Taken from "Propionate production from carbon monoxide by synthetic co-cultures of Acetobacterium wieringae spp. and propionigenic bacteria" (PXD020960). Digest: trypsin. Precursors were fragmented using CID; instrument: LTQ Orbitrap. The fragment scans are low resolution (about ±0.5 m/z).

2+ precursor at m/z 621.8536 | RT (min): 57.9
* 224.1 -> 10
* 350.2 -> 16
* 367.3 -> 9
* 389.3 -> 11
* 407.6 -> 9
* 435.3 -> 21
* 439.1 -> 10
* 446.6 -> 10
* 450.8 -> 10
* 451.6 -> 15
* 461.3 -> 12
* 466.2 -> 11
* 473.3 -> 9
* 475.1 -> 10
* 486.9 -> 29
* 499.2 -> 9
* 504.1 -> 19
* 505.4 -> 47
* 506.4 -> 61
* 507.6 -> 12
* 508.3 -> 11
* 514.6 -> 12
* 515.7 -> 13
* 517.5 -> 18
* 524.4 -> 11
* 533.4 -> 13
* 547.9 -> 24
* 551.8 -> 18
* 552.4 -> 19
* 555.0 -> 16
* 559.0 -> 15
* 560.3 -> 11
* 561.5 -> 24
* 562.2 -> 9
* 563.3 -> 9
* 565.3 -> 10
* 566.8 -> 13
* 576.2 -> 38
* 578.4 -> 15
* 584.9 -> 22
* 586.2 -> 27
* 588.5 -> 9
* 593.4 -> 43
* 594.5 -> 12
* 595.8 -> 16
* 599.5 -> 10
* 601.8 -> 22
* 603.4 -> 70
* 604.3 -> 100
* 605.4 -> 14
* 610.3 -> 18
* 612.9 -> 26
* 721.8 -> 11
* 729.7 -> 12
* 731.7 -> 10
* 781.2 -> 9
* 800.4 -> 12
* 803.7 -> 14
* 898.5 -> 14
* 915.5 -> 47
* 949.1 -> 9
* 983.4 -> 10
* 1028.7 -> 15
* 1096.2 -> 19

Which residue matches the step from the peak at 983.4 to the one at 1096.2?
The match is leucine or isoleucine (L/I): gap 112.8, residue mass 113.1.

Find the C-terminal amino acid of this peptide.
The residue is lysine (K).

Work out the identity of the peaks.
y4 = 486.9 | y9(2+) = 514.6 | y7 = 800.4 | y8 = 915.5 | b9 = 983.4 | b10 = 1096.2

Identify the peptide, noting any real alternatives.
DVLDALENLLK
Confidence in the match: near certain, 99%
Not ruled out: none in contention